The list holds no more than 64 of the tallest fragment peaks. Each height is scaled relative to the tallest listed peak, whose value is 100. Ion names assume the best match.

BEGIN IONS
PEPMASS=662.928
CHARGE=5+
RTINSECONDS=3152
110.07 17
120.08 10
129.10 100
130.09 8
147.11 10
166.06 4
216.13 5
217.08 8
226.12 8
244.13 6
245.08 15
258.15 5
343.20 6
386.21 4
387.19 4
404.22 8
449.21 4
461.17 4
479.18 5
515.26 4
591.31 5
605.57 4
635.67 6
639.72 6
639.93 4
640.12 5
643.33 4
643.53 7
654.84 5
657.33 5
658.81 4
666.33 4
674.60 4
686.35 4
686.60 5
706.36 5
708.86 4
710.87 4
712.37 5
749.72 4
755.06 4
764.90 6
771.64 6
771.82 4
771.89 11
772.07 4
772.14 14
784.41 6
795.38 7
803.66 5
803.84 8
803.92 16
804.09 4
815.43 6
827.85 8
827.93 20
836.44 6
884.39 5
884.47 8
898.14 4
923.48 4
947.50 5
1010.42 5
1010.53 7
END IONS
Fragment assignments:
110.07 → imm(H)
120.08 → imm(F)
129.10 → y_1-H2O
130.09 → y_1-NH3
147.11 → y_1
258.15 → y_2-H2O
343.20 → b_3
386.21 → y_3-H2O
387.19 → y_3-NH3
404.22 → y_3
515.26 → b_14 3+
Proposed sequence: VKDEFSVDKEASAHISGDKSGLSKEFDQEK (low, 60%); anything else (low, 40%)

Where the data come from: The sample was sourced from Homo sapiens. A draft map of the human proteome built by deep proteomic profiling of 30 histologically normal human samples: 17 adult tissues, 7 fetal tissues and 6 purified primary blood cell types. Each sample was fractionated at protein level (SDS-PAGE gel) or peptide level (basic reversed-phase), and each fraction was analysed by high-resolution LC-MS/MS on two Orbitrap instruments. Enzyme used for proteolysis: trypsin. Fragmentation was carried out by HCD.